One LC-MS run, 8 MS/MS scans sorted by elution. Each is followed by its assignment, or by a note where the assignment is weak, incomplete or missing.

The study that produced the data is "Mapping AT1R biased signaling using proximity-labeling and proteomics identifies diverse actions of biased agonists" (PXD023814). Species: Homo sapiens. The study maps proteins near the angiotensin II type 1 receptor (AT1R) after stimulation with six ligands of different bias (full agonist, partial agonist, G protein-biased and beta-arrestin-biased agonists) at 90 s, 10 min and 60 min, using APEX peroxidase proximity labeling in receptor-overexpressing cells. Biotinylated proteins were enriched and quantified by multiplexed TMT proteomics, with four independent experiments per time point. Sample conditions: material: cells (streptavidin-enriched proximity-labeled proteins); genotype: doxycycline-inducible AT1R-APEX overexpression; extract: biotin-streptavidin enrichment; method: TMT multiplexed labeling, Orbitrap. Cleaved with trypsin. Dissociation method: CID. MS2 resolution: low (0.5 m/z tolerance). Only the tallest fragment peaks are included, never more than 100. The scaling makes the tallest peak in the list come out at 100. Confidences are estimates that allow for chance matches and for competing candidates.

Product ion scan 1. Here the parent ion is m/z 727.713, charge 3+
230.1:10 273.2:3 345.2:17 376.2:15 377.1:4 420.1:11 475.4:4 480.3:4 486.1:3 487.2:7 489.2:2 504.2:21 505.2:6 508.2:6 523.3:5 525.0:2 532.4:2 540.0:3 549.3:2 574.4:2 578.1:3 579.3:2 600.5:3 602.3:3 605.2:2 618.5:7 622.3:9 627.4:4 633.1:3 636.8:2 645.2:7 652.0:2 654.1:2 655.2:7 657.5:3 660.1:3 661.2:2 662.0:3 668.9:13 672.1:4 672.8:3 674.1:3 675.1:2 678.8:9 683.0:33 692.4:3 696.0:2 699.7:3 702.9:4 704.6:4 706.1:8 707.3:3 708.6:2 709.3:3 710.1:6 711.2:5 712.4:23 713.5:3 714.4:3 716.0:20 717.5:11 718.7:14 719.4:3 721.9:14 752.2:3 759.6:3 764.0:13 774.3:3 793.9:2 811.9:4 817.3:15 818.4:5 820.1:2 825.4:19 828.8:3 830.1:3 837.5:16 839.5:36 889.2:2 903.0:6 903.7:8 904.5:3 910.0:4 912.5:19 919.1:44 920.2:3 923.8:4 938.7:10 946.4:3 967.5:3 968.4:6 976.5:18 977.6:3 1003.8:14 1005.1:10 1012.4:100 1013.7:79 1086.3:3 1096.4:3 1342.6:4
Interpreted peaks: 376.2 = y1+ +K(+229.16), 504.2 = y2+ +Q, 839.5 = y5+ +SPE(+21.98), 420.1 = y5++, 968.4 = y6+ +E, 622.3 = y8++ +FQ, 678.8 = y9++ +L, 837.5 = y12++ +FGL, 919.1 = y13++ +Y, 345.2 = b1+ +(+229.16)-D, 508.2 = b2+ +Y, 712.4 = b4+ +FG, 825.4 = b5+ +L, 938.7 = b6+ +L, 1342.6 = b9+ +FQE, 480.3 = a2+, 627.4 = a3+, 764.0 = y11++ or b11++, 721.9 = p-H2O+++, 377.1 = y1+ isotope, 505.2 = y2+ isotope, 713.5 = b4+ isotope
Peptide: (+229.16)-DYFGLLFQESPEQK(+229.16) with a sodium ion in place of a proton (+21.982 Da); the site is not settled [strong, 90%]

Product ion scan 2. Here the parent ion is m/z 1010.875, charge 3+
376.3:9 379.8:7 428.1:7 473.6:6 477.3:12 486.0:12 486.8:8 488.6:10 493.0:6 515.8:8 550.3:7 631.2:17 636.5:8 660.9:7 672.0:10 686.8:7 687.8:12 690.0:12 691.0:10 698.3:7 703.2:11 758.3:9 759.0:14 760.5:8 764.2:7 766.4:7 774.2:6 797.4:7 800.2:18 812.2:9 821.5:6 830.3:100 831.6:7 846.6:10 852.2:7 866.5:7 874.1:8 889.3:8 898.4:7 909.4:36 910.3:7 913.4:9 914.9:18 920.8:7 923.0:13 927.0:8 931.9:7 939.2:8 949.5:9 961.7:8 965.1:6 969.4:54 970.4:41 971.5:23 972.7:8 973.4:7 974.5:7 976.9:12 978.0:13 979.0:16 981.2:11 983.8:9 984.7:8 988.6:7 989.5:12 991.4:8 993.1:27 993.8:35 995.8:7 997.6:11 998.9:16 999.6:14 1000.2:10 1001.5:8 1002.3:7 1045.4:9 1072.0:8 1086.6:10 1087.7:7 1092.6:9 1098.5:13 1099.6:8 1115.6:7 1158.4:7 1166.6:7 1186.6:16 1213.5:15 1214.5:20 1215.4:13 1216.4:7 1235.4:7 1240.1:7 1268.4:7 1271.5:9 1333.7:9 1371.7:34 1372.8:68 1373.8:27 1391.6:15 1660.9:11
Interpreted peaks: 376.3 = y1+ +K(+229.16), 477.3 = y2+ +T, 758.3 = y5+ +PAL, 379.8 = y5++, 486.0 = y7++ +PN(+0.98), 550.3 = y8++ +E, 1186.6 = y9+ +S, 1333.7 = y10+ +F, 830.3 = y14++, 909.4 = y16++ +GT, 973.4 = y17++ +Q, 698.3 = b4+, 1213.5 = b8+, 1371.7 = b10+ +GT, 923.0 = b15++
Peptide: (+229.16)-LLELNC(+57.02)LQGTPGGDFSEPN(+0.98)PALTK(+229.16) [moderate, 65%] / (+229.16)-LLELNC(+57.02)LQGTPGGDFSEPNPALTK(+229.16) at M+1 [very weak, 20%]

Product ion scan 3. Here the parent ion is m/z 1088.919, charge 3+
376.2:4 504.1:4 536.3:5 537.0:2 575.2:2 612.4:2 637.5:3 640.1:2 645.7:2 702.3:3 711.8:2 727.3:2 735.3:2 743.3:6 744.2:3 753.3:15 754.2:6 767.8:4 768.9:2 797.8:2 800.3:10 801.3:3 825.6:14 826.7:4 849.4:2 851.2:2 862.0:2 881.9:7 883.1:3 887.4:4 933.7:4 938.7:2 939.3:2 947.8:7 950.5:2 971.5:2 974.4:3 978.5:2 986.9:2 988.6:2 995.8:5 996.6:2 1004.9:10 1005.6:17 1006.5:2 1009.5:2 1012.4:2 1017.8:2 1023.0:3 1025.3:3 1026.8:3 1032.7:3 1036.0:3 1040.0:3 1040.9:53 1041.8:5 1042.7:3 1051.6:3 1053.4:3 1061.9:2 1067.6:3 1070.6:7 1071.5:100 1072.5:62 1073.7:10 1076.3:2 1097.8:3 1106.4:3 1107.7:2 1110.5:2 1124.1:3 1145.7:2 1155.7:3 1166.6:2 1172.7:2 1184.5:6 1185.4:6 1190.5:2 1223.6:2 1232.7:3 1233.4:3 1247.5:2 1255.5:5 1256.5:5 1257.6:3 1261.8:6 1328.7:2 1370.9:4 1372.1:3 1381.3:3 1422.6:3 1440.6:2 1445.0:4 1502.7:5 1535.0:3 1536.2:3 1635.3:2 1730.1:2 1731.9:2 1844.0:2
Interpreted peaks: 376.2 = y1+ +K(+229.16), 575.2 = y3+ +AQ, 743.3 = y5+ +PA, 800.3 = y6+ +G, 887.4 = y7+ +S, 974.4 = y8+ +S, 1071.5 = y9+ +P, 640.1 = b4+, 753.3 = b5+ +L, 1106.4 = b8+ +PQQ, 767.8 = b12++, 825.6 = b13++ +D, 881.9 = b14++ +L, 1004.9 = b16++ +MD, 1040.9 = b17++ +A, 1232.7 = b21++, 735.3 = b5-H2O+, 744.2 = y5+ isotope, 754.2 = b5+ isotope, 801.3 = y6+ isotope, 1072.5 = y9+ isotope
Peptide: (+229.16)-EHGSLPQQTTLLDLMDALPSSGPAAQK(+229.16) at M+1 [strong, 95%]
PTMs: a TMT 6/10/11-plex tag on the N-terminus and a TMT 6/10/11-plex tag on K27
Backbone bonds with an ion: 15 of 26

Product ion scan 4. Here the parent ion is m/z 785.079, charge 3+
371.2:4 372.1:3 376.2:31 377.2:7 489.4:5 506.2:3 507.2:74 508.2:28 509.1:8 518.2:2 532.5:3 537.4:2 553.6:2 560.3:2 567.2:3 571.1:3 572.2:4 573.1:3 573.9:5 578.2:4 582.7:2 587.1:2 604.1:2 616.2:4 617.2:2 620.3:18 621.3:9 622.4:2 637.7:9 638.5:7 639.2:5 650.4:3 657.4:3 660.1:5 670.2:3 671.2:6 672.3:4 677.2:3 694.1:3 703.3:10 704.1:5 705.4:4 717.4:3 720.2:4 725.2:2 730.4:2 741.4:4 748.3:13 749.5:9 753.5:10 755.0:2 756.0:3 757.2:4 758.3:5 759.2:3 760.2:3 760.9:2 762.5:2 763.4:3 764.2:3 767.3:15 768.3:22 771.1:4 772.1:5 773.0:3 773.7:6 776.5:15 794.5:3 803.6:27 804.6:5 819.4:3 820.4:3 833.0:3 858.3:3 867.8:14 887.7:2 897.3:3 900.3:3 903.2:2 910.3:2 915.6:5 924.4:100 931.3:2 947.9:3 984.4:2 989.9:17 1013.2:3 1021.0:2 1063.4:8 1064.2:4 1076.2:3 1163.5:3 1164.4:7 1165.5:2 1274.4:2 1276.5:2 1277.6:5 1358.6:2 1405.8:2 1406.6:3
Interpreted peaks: 376.2 = y1+ +K(+229.16), 507.2 = y2+ +M, 620.3 = y3+ +I, 748.3 = y4+ +Q, 819.4 = y5+ +A, 616.2 = b4+, 703.3 = b5+ +S, 1163.5 = b9+, 1276.5 = b10+ +L, 803.6 = b13++ +EEA, 867.8 = b14++ +Q, 924.4 = b15++ +I, 989.9 = b16++ +M, 730.4 = y4-H2O+, 768.3 = b12++ or y11-H2O++, 377.2 = y1+ isotope, 508.2 = y2+ isotope, 617.2 = b4+ isotope, 621.3 = y3+ isotope, 704.1 = b5+ isotope
Peptide: (+229.16)-PGTMSPESFLEEAQIMK(+229.16) [very strong, 99%]
PTMs: a TMT 6/10/11-plex tag on the N-terminus and a TMT 6/10/11-plex tag on K17
Backbone bonds with an ion: 9 of 16

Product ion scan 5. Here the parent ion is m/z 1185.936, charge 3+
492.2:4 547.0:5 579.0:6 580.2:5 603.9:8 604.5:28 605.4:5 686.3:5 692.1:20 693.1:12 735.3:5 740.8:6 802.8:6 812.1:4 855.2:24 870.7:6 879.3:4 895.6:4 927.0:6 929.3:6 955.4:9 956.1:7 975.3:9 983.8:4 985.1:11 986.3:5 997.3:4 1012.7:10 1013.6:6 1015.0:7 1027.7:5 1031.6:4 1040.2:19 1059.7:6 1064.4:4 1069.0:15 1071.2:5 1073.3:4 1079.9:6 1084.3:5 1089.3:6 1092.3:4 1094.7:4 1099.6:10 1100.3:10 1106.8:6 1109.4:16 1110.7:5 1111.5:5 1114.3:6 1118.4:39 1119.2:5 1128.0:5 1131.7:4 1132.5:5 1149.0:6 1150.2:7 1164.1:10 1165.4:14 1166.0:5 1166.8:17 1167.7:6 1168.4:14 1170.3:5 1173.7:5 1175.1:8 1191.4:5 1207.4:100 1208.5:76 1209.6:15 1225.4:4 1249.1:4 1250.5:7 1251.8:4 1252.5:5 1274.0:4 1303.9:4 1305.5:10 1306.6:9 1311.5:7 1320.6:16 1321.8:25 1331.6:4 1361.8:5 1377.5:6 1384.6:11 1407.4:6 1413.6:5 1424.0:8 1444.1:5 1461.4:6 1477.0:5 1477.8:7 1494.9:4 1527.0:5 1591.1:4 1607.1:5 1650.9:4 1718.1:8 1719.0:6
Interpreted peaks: 692.1 = y6+, 855.2 = y7+ +Y, 1207.4 = y11+, 604.5 = y11++, 1320.6 = y12+ +L, 492.2 = b2+ +(+229.16)-VY, 955.4 = b7+, 1099.6 = b9+ +GS, 1040.2 = b20++, 1069.0 = b21++ +G, 1118.4 = b22++ +V, 1175.1 = b23++ +L, 735.3 = b5-H2O+, 1165.4 = b23-H2O++, 693.1 = y6+ isotope, 1208.5 = y11+ isotope
Peptide: (+229.16)-VYSSSTTGSGPGLADGADLLGVLPPGTYPSDFAR at M+1 [strong, 90%]
PTMs: a TMT 6/10/11-plex tag on the N-terminus
Backbone bonds with an ion: 9 of 33

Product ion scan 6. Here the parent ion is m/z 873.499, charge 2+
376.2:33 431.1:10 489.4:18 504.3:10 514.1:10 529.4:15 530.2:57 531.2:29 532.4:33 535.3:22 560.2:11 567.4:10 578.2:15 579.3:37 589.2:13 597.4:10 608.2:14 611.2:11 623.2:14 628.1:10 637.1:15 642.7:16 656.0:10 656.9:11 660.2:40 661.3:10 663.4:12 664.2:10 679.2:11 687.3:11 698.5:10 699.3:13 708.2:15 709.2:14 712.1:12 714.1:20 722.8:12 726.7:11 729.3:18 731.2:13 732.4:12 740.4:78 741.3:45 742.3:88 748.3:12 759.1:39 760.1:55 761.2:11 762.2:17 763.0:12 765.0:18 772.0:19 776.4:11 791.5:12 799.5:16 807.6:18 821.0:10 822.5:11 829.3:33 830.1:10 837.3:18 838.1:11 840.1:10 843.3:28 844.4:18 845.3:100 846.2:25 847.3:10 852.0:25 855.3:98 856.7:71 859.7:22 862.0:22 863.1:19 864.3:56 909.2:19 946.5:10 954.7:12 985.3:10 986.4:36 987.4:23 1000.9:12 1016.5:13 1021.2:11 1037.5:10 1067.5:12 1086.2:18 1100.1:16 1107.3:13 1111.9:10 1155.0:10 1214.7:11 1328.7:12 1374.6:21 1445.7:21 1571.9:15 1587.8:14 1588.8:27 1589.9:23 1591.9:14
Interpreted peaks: 530.2 = y4+, 760.1 = y6+ +TE, 986.4 = y8+ +LL, 579.3 = y10++ +AV, 687.3 = y12++ +C(+57.02)G, 722.8 = y13++ +A, 532.4 = b3+ +(+229.16)-AAC(+57.02), 589.2 = b4+ +G, 660.2 = b5+ +A, 759.1 = b6+ +V, 985.3 = b8+ +LL, 1328.7 = b11+ +TEL, 514.1 = b3-H2O+, 731.2 = a6+, 864.3 = p-H2O++, 661.3 = b5+ isotope, 761.2 = y6+ isotope, 987.4 = y8+ isotope
Peptide: (+229.16)-AAC(+57.02)GAVLLTELLER at M+1 [very strong, 98%]
PTMs: a TMT 6/10/11-plex tag on the N-terminus and carbamidomethylation on C3
Backbone bonds with an ion: 9 of 13

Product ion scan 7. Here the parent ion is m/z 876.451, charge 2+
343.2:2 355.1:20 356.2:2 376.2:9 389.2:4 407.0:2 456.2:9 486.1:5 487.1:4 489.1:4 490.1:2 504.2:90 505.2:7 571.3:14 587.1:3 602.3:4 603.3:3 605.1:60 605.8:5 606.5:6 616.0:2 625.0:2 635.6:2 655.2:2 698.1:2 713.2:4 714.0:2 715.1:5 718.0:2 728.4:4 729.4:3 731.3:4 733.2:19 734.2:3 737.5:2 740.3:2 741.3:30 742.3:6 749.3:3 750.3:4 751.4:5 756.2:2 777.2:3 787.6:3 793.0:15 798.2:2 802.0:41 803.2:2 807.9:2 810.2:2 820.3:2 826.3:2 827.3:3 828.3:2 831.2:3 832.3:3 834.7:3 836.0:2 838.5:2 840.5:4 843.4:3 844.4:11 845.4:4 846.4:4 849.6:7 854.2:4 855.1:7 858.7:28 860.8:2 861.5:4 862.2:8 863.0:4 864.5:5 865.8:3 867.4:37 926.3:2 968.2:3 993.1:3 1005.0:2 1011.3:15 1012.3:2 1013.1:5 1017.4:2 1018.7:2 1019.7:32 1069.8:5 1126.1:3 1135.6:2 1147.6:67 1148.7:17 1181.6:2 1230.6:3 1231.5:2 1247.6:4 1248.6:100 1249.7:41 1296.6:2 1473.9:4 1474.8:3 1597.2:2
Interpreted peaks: 407.0 = y3+ +QEM, 504.2 = y4+ +P, 605.1 = y5+ +T, 733.2 = y6+ +Q, 1011.3 = y8+ +MF, 1181.6 = y10+ +GL, 343.2 = b1+ +(+229.16)-L, 456.2 = b2+ +L, 571.3 = b3+ +D, 741.3 = b5+ +GL, 1019.7 = b7+ +MF, 1147.6 = b8+ +Q, 1248.6 = b9+ +T, 486.1 = y4-H2O+, 587.1 = y5-H2O+, 862.2 = y7-H2O+, 1230.6 = b9-H2O+, 844.4 = a6+, 867.4 = p-H2O++, 505.2 = y4+ isotope, 734.2 = y6+ isotope, 742.3 = b5+ isotope, 863.0 = y7-H2O+ isotope, 1012.3 = y8+ isotope, 1148.7 = b8+ isotope, 1249.7 = b9+ isotope
Peptide: (+229.16)-LLDGLMFQTPQEM [very strong, 99%]
PTMs: a TMT 6/10/11-plex tag on the N-terminus
Backbone bonds with an ion: 8 of 12

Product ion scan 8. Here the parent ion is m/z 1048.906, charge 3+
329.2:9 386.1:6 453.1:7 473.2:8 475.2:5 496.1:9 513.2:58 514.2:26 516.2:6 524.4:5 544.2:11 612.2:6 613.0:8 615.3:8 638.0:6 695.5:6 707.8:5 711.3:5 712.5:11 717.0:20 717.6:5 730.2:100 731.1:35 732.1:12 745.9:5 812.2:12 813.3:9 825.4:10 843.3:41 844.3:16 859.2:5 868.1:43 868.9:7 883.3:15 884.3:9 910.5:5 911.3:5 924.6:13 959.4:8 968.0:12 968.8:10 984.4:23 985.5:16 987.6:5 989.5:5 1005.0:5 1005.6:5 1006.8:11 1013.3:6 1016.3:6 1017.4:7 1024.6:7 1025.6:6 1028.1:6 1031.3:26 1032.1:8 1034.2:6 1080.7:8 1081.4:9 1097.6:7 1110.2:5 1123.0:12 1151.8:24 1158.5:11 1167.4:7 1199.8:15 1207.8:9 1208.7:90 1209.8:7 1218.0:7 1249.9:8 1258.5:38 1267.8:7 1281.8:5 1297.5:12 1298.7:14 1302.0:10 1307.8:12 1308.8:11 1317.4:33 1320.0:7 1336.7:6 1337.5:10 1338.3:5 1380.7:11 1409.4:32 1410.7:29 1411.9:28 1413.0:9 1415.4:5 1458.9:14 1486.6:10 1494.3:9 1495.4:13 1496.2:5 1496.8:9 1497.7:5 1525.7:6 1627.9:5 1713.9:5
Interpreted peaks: 513.2 = y5+, 612.2 = y6+ +V, 711.3 = y7+ +V, 812.2 = y8+ +T, 883.3 = y9+ +A, 984.4 = y10+ +T, 1097.6 = y11+ +L, 1297.5 = y13+ +SL, 1410.7 = y14+ +L, 1525.7 = y15+ +D, 989.5 = y19++, 1151.8 = y22++ +PIN, 1336.7 = y26++, 329.2 = b1+ +(+229.16)-V, 386.1 = b2+ +G, 473.2 = b3+ +S, 544.2 = b4+ +A, 615.3 = b5+ +A, 730.2 = b6+ +D, 843.3 = b7+ +I, 868.1 = b15++, 968.0 = b17++ +LS, 1024.6 = b18++ +L, 1081.4 = b19++ +L, 496.1 = y5-NH3+, 825.4 = b7-H2O+, 1258.5 = b23-H2O++, 516.2 = a4+, 514.2 = y5+ isotope, 731.1 = b6+ isotope, 844.3 = b7+ isotope, 884.3 = y9+ isotope, 985.5 = y10+ isotope, 1411.9 = y14+ isotope
Peptide: (+229.16)-VGSAADIPINISETDLSLLTATVVPPSGR plus a sodium ion in place of a proton (+21.982 Da), site not determined [strong, 90%]